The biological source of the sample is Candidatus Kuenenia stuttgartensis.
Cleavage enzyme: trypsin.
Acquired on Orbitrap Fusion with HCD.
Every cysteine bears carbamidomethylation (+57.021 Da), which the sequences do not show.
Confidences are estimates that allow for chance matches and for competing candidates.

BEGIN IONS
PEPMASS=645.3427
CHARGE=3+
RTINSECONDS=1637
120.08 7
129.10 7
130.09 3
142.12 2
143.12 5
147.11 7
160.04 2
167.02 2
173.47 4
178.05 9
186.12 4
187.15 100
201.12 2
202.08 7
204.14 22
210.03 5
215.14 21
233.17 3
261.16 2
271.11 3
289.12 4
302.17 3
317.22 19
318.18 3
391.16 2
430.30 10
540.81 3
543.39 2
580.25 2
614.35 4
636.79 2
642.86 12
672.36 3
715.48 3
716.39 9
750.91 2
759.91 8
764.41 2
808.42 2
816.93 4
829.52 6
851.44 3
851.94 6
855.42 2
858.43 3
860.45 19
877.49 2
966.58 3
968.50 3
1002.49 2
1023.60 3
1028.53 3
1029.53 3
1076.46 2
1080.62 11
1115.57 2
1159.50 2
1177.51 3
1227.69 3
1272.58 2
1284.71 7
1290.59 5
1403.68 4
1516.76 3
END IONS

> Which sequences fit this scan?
{"TLSNSFGFGGHNATIILGK": 0.99}

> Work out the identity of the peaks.
  187.15 a2
  204.14 y2
  215.14 b2
  317.22 y3
  860.45 y17++
  642.86 y13++
  1080.62 y11
  430.30 y4
  716.39 y14++
  759.91 y15++
  202.08 int. SN
  1284.71 y13
  129.10 y1-H2O
  147.11 y1
  120.08 F immonium
  829.52 y8
  851.94 y17-NH3++
  1290.59 b13
  186.12 y2-H2O
  289.12 int. SNS
  614.35 y12++
  816.93 y16++
  715.48 y7
  540.81 y11++
  966.58 y9
  851.44 y17-H2O++
  1227.69 y12
  271.11 int. SNS-H2O
  130.09 y1-NH3
  1023.60 y10
  302.17 b3
  636.79 b13-H2O++
  1272.58 b13-H2O
  543.39 y5
  750.91 y15-H2O++
  201.12 int. LS
  808.42 y16-NH3++

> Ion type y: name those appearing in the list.
y1, y2, y3, y4, y5, y7, y8, y9, y10, y11, y12, y13, y14, y15, y16 and y17.

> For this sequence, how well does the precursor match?
Taking 645.3425 as the calculated m/z, the error equals +0.3 ppm.